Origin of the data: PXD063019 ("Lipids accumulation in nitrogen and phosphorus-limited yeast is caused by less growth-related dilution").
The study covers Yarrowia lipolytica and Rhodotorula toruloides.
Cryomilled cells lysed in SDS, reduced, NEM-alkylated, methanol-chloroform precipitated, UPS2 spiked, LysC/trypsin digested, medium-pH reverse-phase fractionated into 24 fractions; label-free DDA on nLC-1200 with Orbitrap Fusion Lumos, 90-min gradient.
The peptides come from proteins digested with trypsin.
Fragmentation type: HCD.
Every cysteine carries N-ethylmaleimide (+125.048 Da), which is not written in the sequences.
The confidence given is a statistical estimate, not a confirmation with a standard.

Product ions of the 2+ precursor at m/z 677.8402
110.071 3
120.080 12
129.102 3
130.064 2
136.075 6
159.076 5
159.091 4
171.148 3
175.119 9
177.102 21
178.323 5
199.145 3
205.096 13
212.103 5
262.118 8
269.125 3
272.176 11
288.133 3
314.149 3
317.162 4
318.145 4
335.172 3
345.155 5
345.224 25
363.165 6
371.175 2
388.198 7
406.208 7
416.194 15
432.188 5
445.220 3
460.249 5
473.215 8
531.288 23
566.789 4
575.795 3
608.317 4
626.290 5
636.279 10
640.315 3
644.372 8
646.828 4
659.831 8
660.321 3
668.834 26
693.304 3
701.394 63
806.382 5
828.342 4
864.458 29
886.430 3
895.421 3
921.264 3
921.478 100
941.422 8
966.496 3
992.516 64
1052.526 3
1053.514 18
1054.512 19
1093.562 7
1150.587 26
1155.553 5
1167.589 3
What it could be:
1) GFGTAGYGIADGIR - 99%
Theoretical neutral mass: 1353.6677 Da
Error: -1.4 ppm
Share of listed intensity explained: 75%
Backbone bonds with an ion: 11 of 13
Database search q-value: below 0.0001
Measured neutral mass: 1353.666 Da
Cleavage: one end was not made by the enzyme
Fragment ions:
Imm-F 120.080
Imm-Y 136.075
int GT 159.076
y1 175.119
a2 177.102
b2 205.096
b3 262.118
a4 335.172
b4-H2O 345.155
y3 345.224
b4 363.165
b5-H2O 416.194
y4 460.249
b6-H2O 473.215
y5 531.288
y12-H2O++ 566.789
y12++ 575.795
b7-H2O 636.279
y6 644.372
parent-H2O++ 668.834
b8-H2O 693.304
y7 701.394
b9-H2O 806.382
y8 864.458
b10 895.421
y9 921.478
y10 992.516
y11 1093.562
y12 1150.587